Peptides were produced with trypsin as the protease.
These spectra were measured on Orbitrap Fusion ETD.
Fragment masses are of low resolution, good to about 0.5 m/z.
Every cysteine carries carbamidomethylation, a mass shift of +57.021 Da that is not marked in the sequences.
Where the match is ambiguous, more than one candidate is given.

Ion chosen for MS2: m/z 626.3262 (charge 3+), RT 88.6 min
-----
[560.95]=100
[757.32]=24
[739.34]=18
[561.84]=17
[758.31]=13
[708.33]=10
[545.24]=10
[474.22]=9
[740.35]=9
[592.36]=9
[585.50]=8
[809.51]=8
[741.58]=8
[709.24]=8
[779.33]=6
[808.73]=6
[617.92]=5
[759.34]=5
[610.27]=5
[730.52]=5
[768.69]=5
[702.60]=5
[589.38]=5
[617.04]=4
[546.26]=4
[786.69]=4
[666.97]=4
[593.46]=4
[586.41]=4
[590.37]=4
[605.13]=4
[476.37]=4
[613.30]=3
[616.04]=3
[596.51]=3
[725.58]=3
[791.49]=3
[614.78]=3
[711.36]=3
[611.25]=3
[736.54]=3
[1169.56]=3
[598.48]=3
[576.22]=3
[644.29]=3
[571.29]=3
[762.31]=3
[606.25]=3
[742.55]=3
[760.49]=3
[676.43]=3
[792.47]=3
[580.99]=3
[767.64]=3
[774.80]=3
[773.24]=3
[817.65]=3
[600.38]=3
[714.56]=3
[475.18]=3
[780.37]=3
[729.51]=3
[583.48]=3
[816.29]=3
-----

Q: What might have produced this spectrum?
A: IFYFSVPPFAYADIAR
Confidence: 0.99

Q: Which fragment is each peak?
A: y4 at 474.22 | y4 iso1 at 475.18 | y5 at 545.24 | y5 iso1 at 546.26 | y10 2+ at 560.95 | b4 at 571.29 | b10 2+ at 585.50 | y11 2+ at 610.27 | y6 at 708.33 | b6-H2O at 739.34 | b6-H2O iso1 at 740.35 | b6 at 757.32 | b6 iso1 at 758.31 | y7-NH3 at 762.31 | y7 at 779.33 | y7 iso1 at 780.37 | b10 at 1169.56

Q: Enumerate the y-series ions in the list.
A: y4, y5, y6, y7, y10 and y11.